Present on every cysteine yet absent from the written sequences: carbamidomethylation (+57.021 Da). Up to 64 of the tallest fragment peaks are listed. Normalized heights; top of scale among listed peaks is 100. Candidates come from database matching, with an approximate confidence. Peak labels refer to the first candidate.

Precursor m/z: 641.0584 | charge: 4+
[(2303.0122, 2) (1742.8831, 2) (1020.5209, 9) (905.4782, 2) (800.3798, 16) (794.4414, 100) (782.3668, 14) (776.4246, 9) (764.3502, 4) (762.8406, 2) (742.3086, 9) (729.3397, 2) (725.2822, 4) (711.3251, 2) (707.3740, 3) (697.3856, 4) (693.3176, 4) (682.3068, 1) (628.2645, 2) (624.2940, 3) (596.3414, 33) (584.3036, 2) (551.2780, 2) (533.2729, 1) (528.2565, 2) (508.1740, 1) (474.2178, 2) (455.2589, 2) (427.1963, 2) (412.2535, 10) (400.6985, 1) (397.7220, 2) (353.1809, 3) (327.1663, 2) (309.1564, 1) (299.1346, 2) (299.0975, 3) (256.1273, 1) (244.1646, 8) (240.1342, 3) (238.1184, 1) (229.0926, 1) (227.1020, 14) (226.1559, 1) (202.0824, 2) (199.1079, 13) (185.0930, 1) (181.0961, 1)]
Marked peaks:
* 244.1646 = y2 +PK
* 412.2535 = y4 +PA
* 596.3414 = y6 +PS
* 697.3856 = y7 +T
* 794.4414 = y8 +P
* 397.7220 = y8^2
* 1020.5209 = y10 +PE
* 474.2178 = b4
* 729.3397 = b7 +PAS
* 800.3798 = b8 +A
* 226.1559 = y2-H2O
* 776.4246 = y8-H2O
* 905.4782 = y9-H2O
* 624.2940 = b6-H2O
* 711.3251 = b7-H2O
* 782.3668 = b8-H2O
* 181.0961 = int PT-H2O
* 185.0930 = int PS
* 199.1079 = int PT
* 202.0824 = int SN
* 227.1020 = int PE
* 229.0926 = int NN
* 238.1184 = int PAS-H2O
* 256.1273 = int PAS
* 299.1346 = int PSN
* 327.1663 = int PASA
* 353.1809 = int PSPA
* 551.2780 = int PTPSPA
First choice: ESEKPASAPSNGASNNPEPTPSPAPK
Confidence: 0.90
Modifications: none
Elemental formula: C107H169N31O42
Precursor mass error: +0.1 ppm
Matched intensity: 84%
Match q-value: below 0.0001
Protein: DUF2433 domain-containing protein (SMACR_00681, A0A8S8ZWR2)
Location: 500-525
Residues the ladder does not order: E1-K4, P5-S7, P9-N16, P17-E18, P21-S22, P23-A24, P25-K26

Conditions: Organism of origin: Sordaria macrospora. The sample was digested using trypsin.